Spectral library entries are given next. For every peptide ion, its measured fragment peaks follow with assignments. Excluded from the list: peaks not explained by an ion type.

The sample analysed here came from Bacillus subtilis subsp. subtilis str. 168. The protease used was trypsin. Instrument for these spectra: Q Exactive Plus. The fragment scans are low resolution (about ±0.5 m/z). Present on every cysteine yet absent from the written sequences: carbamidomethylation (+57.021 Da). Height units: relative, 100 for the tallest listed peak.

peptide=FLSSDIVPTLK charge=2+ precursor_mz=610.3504
Mz=960.73 | relInt=7 | id=y9+i
Mz=959.56 | relInt=100 | id=y9
Mz=872.41 | relInt=15 | id=y8
Mz=785.54 | relInt=11 | id=y7
Mz=762.33 | relInt=28 | id=b7
Mz=744.25 | relInt=25 | id=b7-H2O
Mz=670.43 | relInt=29 | id=y6
Mz=663.32 | relInt=9 | id=b6
Mz=645.38 | relInt=7 | id=b6-H2O
Mz=557.46 | relInt=23 | id=y5
Mz=550.15 | relInt=8 | id=b5
Mz=532.09 | relInt=9 | id=b5-H2O
Mz=458.39 | relInt=75 | id=y4
Mz=440.40 | relInt=7 | id=y4-H2O
Mz=348.22 | relInt=4 | id=b3
Mz=261.11 | relInt=19 | id=b2
Mz=233.18 | relInt=13 | id=a2
Reliability: near certain